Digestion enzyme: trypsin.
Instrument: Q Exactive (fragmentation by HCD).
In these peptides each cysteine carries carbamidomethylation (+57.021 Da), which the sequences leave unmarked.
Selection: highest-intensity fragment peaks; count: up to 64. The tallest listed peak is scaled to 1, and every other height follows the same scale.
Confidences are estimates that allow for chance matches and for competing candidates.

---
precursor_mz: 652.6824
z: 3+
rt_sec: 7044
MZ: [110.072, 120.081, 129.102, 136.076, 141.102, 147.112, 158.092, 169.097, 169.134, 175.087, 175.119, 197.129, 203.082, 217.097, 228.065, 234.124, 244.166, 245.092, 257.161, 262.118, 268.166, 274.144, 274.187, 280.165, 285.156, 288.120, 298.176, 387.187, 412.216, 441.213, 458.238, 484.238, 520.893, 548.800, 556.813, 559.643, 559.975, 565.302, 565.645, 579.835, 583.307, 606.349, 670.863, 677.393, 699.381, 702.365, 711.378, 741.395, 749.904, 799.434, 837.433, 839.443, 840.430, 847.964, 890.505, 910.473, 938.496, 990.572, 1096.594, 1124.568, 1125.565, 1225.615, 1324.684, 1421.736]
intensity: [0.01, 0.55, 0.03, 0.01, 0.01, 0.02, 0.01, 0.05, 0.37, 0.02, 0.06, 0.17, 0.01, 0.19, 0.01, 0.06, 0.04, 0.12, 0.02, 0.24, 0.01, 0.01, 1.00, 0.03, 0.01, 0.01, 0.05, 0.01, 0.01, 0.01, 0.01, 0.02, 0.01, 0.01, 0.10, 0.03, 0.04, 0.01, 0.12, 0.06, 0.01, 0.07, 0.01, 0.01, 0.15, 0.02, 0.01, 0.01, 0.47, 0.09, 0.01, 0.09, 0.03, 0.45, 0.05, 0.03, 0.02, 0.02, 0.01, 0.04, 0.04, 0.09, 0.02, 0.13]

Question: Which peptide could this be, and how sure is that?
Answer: FNPVTGEVPPRYPLDVR
Posterior probability: 0.99

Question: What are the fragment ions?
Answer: 175.119 [y1] | 274.187 [y2] | 556.813 [y9 2+] | 606.349 [y10 2+] | 670.863 [y11 2+] | 699.381 [y12 2+] | 749.904 [y13 2+] | 799.434 [y14 2+] | 847.964 [y15 2+] | 565.645 [y15 3+] | 262.118 [b2] | 458.238 [b4] | 158.092 [y1-NH3] | 257.161 [y2-NH3] | 741.395 [y13-NH3 2+] | 839.443 [y15-NH3 2+] | 245.092 [b2-NH3] | 441.213 [b4-NH3] | 234.124 [a2] | 169.134 [internal PV-CO] | 197.129 [internal PV] | 280.165 [internal PVT-H2O] | 288.120 [internal TGE] | 298.176 [internal PVT] | 387.187 [internal VTGE] | 412.216 [internal NPVT] | 484.238 [internal PVTGE] | 583.307 [internal PVTGEV] | 120.081 [imm(F)] | 136.076 [imm(Y)]